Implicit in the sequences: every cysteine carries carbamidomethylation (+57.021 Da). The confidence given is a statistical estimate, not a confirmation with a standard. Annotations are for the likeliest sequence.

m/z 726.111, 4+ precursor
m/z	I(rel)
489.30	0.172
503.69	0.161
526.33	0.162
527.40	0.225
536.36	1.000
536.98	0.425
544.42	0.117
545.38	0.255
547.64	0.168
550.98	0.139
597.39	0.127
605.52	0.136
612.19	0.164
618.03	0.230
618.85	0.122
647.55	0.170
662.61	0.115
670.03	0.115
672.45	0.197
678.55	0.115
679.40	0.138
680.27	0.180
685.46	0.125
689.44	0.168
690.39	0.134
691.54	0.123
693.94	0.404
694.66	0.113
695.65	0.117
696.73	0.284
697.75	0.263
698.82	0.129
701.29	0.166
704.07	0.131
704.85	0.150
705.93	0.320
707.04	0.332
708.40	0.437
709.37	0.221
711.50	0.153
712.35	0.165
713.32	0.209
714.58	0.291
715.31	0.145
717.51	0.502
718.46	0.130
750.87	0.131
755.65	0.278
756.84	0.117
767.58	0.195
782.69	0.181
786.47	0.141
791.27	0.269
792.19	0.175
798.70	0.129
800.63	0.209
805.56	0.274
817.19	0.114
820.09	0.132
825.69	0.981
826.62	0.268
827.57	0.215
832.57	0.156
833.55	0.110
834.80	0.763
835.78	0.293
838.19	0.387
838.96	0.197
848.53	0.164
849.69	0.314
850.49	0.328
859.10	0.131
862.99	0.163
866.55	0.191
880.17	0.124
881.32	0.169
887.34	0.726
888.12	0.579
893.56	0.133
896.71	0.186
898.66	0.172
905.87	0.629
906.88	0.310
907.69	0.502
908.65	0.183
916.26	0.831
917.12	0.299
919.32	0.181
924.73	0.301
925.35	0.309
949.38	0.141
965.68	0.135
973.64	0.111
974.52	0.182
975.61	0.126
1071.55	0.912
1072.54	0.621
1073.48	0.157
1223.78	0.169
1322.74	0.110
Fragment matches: b4 489.30; y9(2+) 536.36; y5 597.39; b6 689.44; b14(2+) 705.93; y6 712.35; b15(2+) 755.65; b16(2+) 791.27; b17(2+) 834.80; y24(3+) 838.19; y25(3+) 887.34; y17(2+) 896.71; b18(2+) 916.26; b9 973.64; y8 974.52; y8 isotope 975.61; y9 1071.55; y9 isotope 1072.54
Peptide: NKFVLSGNLHGGSVVASYPFDDSPEHK
Posterior probability: 0.99
Calculated mass: 2900.4093 Da | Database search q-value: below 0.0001 | From protein: Carboxypeptidase D (Cpd, Q9JHW1) | Precursor neutral mass: 2900.415 Da

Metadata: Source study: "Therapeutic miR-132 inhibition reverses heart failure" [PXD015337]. The sample was sourced from Rattus norvegicus. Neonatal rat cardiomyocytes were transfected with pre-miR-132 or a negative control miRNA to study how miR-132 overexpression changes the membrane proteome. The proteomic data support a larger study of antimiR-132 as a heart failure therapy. Conditions of this sample: material: neonatal rat cardiomyocytes, membrane protein fraction. Digestion was done with trypsin. Spectra were acquired on Orbitrap Fusion Lumos. The fragment scans are low resolution (about ±0.5 m/z).